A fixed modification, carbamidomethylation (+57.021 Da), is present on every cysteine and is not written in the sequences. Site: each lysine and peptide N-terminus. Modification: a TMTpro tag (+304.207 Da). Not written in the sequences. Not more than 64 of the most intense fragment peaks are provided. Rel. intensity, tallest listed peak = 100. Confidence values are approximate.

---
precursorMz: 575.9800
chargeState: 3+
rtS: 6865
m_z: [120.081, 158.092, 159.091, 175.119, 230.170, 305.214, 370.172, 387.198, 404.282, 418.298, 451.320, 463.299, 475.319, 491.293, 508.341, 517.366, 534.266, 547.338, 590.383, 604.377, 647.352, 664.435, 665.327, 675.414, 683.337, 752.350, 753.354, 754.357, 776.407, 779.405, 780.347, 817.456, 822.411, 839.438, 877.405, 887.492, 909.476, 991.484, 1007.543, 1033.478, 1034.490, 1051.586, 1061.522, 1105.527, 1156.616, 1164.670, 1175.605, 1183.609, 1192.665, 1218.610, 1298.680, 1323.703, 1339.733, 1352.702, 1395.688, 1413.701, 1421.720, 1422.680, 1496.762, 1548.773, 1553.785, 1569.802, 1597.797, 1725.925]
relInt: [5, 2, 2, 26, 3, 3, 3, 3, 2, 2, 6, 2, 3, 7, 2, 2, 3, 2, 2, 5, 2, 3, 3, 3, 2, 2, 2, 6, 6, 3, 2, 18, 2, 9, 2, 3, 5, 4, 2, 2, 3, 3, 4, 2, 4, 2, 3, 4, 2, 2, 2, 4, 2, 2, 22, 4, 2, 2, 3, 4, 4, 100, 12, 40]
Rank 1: WLAPDGLIFPDR + a sodium ion in place of a proton (+21.982 Da) (site open) 90%
Protein match: Protein arginine N-methyltransferase 1 (Prmt1, Q9JIF0)
Residues: 184-195
Observed mass: 1724.918 Da
Identified fragments: 1725.925 -> p, 175.119 -> y1, 817.456 -> y7, 491.293 -> b1, 909.476 -> b5, 120.081 -> F immonium, 604.377 -> b2, 370.172 -> y3-NH3, 675.414 -> b3, 1034.490 -> y9-NH3, 665.327 -> int PD(na)GLIF, 305.214 -> cleaved tag, 387.198 -> y3, 534.266 -> y4, 159.091 -> W immonium, 1105.527 -> y10-NH3, 1218.610 -> y11-NH3, 1164.670 -> a8, 1192.665 -> b8, 463.299 -> a1, 158.092 -> y1-NH3, 1339.733 -> b9, 647.352 -> y5

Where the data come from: The analysed material came from Mus musculus. Sample conditions: material: chondrocytes; extract: total protein (unenriched); fraction: 01. Proteolysis was carried out with trypsin. Data acquired on Orbitrap Fusion Lumos.